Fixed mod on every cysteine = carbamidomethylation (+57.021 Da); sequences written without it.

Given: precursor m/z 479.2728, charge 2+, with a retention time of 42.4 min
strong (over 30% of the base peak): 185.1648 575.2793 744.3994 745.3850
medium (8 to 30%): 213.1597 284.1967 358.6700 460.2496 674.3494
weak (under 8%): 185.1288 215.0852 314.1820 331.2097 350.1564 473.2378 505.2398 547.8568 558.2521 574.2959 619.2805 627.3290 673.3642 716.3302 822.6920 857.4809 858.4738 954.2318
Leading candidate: VIAVN[Deamidated]EVGR
Match confidence: very strong, 99%
Modified residues: deamidation on N5
Chemical formula: C41H72N12O14
Calculated monoisotopic mass: 956.5291 Da
Explained intensity: 77%
Bond coverage: 6 of 8
Protein's organism: Homo sapiens
Neutral mass: 956.531 Da
Peak annotations: [(185.1288, "internal IA"), (185.1648, "a2"), (213.1597, "b2"), (284.1967, "b3"), (314.1820, "y3-NH3"), (331.2097, "y3"), (460.2496, "y4"), (558.2521, "y5-NH3"), (575.2793, "y5"), (627.3290, "b6"), (674.3494, "y6"), (745.3850, "y7"), (858.4738, "y8")]

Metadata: This one is from Homo sapiens. Enzymatic digestion was performed using trypsin. These are HCD spectra.